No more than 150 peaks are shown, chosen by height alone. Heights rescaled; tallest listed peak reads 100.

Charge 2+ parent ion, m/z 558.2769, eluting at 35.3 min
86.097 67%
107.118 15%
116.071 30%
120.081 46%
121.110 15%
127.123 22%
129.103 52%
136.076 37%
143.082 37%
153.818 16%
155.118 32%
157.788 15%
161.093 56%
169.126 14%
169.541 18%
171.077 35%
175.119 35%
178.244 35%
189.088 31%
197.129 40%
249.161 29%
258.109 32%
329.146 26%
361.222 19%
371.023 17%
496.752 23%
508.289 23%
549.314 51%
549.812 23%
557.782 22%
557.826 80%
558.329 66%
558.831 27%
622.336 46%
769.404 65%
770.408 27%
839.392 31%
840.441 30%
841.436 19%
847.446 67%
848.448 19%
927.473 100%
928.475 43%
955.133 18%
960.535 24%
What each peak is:
* 175.12 = y1+ +R
* 361.22 = y3+ +SV
* 508.29 = y4+ +F
* 622.34 = y5+ +N
* 769.40 = y6+ +F
* 840.44 = y7+ +A
* 927.47 = y8+ +S
* 189.09 = b2+ +ST
* 171.08 = b2-H2O+
* 258.11 = b3-H2O+
* 329.15 = b4-H2O+
* 161.09 = a2+
* 120.08 = immonium F
* 770.41 = y6+ M+1
* 928.48 = y8+ M+1
Best candidate: STSAFNFSVR (confidence 0.99)
Modified residues: none | Molecular formula: C49H74N14O16 | Theoretical neutral mass: 1114.5407 Da | Mass error: -1.3 ppm | Share of listed intensity explained: 39% | Bonds covered: 7 of 9 | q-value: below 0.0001 | Precursor neutral mass: 1114.539 Da | Residues whose order the peaks leave open: S1-T2, S8-V9

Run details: Sample origin: Prevotella intermedia ATCC 25611 = DSM 20706. Conditions of this sample: strain: ATCC 25611; medium: brain-heart infusion and tryptic soy broth with hemin, vitamin K and cysteine; time: 24 h growth. The sample was digested using trypsin. Instrument = Orbitrap Fusion Lumos.